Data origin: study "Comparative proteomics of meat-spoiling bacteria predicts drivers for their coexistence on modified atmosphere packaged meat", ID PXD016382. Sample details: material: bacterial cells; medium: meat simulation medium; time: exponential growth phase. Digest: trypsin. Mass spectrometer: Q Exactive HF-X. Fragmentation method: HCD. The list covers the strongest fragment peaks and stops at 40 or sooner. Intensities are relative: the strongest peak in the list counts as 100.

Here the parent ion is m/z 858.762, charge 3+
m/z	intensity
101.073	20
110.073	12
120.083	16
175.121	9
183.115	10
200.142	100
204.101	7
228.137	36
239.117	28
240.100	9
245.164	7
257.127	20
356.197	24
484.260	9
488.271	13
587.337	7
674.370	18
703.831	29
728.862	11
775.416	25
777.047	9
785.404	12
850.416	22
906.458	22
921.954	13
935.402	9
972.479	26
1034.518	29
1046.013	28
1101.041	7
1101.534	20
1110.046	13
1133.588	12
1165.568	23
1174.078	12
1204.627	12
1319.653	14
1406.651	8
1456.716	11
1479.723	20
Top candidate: NIQQFTSADIHDAVQMTSVNQAR
Reliability: confident, 99%
PTMs: none
Explained intensity: 77%
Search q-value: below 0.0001
Protein match: N-acetylglucosamine-6-phosphate deacetylase (nagA, A0AB35G2M3)
Residues: 317-339
Taxon: Leuconostoc gelidum
Precursor neutral mass: 2573.264 Da
Order taken from the database: N1-I2, S7-D9, V19-A22
What each peak is: imm Q = 101.073, imm H = 110.073, imm F = 120.083, y1 = 175.121, a2 = 200.142, b2 = 228.137, int(QQ) = 257.127, b3 = 356.197, b4 = 484.260, y5 = 587.337, y6 = 674.370, y13++ = 728.862, y7 = 775.416, y14++ = 785.404, y8 = 906.458, y17++ = 921.954, y18++ = 972.479, y9 = 1034.518, y19++ = 1046.013, y20-H2O++ = 1101.041, b10-NH3 = 1101.534, y20++ = 1110.046, y10 = 1133.588, y21-NH3++ = 1165.568, y21++ = 1174.078, y11 = 1204.627, y12 = 1319.653, y13 = 1456.716